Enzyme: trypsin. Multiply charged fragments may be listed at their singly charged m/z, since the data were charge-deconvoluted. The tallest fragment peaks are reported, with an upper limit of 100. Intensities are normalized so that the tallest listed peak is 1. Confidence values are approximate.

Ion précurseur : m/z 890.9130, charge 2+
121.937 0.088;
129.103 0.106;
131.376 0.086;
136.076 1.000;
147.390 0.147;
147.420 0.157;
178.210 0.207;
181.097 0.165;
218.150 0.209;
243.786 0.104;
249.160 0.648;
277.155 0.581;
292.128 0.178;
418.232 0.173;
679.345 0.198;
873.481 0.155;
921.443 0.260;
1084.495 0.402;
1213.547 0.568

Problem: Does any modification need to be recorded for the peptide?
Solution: No, none.

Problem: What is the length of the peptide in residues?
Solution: Length: 14 residues.

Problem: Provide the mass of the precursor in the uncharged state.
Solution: Applying (m/z − 1.00728) × 2 yields 1779.811 Da.

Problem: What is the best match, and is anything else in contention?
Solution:
1. LYYQEYNQNFAEAK (0.99)

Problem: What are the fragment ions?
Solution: 136.076 (imm Y), 249.160 (a2), 277.155 (b2), 1213.547 (y10), 1084.495 (y9), 921.443 (y8), 218.150 (y2), 679.345 (y6), 292.128 (int YQ), 418.232 (y4), 129.103 (y1-H2O)

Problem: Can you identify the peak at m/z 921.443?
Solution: The peak at m/z 921.443 is the ion y8, which here means the last 8 residues (NQNFAEAK), charge 1+.

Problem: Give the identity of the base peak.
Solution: Ion imm Y is the peak at m/z 136.076: the immonium ion of tyrosine.

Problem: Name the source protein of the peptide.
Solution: Histone-lysine N-methyltransferase PRDM9-like (LOC113499065, A0A7E5W3M4, Trichoplusia ni), residues 375 to 388.

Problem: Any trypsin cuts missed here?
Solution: No missed sites.